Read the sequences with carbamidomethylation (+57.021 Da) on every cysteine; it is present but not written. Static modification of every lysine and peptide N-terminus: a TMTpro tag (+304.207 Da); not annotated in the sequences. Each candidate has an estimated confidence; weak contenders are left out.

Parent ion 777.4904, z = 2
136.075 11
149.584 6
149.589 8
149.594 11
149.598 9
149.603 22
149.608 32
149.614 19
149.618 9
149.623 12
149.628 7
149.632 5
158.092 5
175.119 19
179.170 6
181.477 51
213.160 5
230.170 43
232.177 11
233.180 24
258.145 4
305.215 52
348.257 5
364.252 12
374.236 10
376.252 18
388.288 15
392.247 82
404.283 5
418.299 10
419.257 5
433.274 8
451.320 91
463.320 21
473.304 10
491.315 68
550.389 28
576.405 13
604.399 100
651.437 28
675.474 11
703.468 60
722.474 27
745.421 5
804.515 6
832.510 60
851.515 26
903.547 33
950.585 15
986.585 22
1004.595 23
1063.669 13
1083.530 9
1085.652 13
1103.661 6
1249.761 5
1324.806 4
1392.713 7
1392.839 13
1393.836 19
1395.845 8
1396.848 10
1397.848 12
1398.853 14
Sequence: SVLVEATVK
Confidence in the match: confident
Modifications: only the fixed ones
Formula: C58[13C]14H126N12[15N]4O20
Theoretical neutral mass: 1552.9685 Da
Explained intensity: 62%
Bonds covered: 8 of 8
Annotation:
ion	m/z
internal VL	213.160
whole tag	305.215
a1+	364.252
b1+	392.247
y1+	451.320
a2+	463.320
b2-H2O+	473.304
b2+	491.315
y2+	550.389
a3+	576.405
b3+	604.399
y3+	651.437
a4+	675.474
b4+	703.468
y4+	722.474
a5+	804.515
b5+	832.510
y5+	851.515
b6+	903.547
y6+	950.585
b7-H2O+	986.585
b7+	1004.595
y7+	1063.669
b8-H2O+	1085.652
b8+	1103.661

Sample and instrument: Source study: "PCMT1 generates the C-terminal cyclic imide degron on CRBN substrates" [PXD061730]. Species in the dataset: Homo sapiens and Mus musculus. Experimental condition: run type: fraction series; material: hippocampus; tmt channels: wild type and Crbn knockout mice (4 each); fraction: 14. Digest: trypsin. Tandem mass spectra were obtained on Orbitrap Eclipse by means of HCD fragmentation.